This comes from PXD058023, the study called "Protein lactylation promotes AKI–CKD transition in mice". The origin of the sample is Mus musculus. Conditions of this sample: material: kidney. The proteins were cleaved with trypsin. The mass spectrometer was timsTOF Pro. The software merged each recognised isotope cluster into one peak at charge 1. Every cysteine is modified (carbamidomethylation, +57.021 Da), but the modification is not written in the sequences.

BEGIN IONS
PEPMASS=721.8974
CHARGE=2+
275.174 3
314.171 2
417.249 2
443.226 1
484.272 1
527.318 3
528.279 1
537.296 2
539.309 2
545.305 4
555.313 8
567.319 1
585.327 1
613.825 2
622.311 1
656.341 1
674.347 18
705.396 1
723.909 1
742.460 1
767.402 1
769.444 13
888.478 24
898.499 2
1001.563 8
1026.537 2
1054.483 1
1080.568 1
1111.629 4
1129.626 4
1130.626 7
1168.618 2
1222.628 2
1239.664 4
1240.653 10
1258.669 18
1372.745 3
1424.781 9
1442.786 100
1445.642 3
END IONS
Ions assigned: 275.174 [y3]; 417.249 [y5]; 545.305 [y6]; 674.347 [y7]; 888.478 [y8]; 1001.563 [y9]; 1129.626 [y10]; 1258.669 [y11]; 314.171 [b3]; 555.313 [b5]; 769.444 [b6]; 898.499 [b7]; 1026.537 [b8]; 1168.618 [b10]; 1239.664 [b11]; 528.279 [y6-NH3]; 656.341 [y7-H2O]; 1111.629 [y10-H2O]; 1240.653 [y11-H2O]; 537.296 [b5-H2O]; 1080.568 [b9-NH3]; 1222.628 [b11-NH3]; 527.318 [a5]; 1442.786 [parent]; 585.327 [int EQLK(hib)]
Leading candidate: AIEQLK(hib)EQAAAGK (confidence 90%)
Elemental formula: C62H107N17O22
Calculated mass: 1441.7777 Da
Error: +1.8 ppm
Matched intensity: 87%
Bond coverage: 9 of 12
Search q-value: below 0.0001
Protein: Eukaryotic translation initiation factor 2A (Eif2a, Q8BJW6)
Taxon: Mus musculus
Precursor neutral mass: 1441.780 Da
Stretches of unproven order: A1-I2, G12-K13